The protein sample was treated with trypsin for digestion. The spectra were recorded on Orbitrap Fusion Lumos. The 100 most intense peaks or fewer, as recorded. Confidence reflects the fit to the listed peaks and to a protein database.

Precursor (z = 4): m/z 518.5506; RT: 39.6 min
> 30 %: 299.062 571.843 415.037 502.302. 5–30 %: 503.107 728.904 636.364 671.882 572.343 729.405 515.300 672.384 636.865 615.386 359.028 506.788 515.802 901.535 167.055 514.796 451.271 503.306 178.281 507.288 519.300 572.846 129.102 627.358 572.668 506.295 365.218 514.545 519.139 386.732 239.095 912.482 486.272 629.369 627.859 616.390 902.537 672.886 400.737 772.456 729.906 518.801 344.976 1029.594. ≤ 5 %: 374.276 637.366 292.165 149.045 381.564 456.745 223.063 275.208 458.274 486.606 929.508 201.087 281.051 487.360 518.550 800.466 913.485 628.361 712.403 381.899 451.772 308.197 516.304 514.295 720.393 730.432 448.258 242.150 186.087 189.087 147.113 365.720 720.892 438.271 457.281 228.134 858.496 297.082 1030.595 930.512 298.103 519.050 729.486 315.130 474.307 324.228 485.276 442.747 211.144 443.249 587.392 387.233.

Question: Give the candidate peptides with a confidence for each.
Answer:
1. KYPLLNAEIQGDELIVKK | almost certain, 99%

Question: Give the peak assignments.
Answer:
  571.843 y10++
  502.302 b4
  728.904 y13++
  636.364 y11++
  671.882 y12++
  572.343 y10++ 13C
  729.405 y13++ 13C
  515.300 y9++
  672.384 y12++ 13C
  636.865 y11++ 13C
  615.386 b5
  506.788 y9-NH3++
  515.802 y9++ 13C
  901.535 y8
  514.796 prec-NH3++++ 13C2
  451.271 y8++
  503.306 b4 13C
  507.288 y9-NH3++ 13C
  572.846 y10++ 13C2
  129.102 y1-H2O
  627.358 y11-H2O++
  506.295 y9-H2O++
  365.218 b6++
  514.545 prec-NH3++++ 13C
  912.482 b8-NH3
  486.272 y13+++
  627.859 y11-H2O++ 13C
  616.390 b5 13C
  902.537 y8 13C
  672.886 y12++ 13C2
  400.737 b7++
  729.906 y13++ 13C2
  518.801 prec++++ 13C
  1029.594 y9
  374.276 y3
  637.366 y11++ 13C2
  292.165 b2
  381.564 y10+++
  456.745 b8-NH3++
  275.208 y2
  486.606 y13+++ 13C
  929.508 b8
  201.087 internal AE
  487.360 y4
  518.550 prec++++
  800.466 b7
  913.485 b8-NH3 13C
  628.361 y11-H2O++ 13C2
  712.403 b6-NH3
  381.899 y10+++ 13C
  451.772 y8++ 13C
  308.197 b5++
  516.304 y9++ 13C2
  514.295 prec-NH3++++
  720.393 y13-NH3++
  448.258 y12+++
  242.150 internal IQ
  186.087 internal NA
  147.113 y1
  365.720 b6++ 13C
  720.892 y13-NH3++ 13C
  438.271 internal PLLN
  228.134 internal LN
  1030.595 y9 13C
  930.512 b8 13C
  519.050 prec++++ 13C2
  729.486 y6
  315.130 internal NAE
  474.307 a4
  324.228 internal PLL
  485.276 b4-NH3
  211.144 internal PL
  587.392 a5

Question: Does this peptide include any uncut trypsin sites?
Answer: 2: after K1 and K17.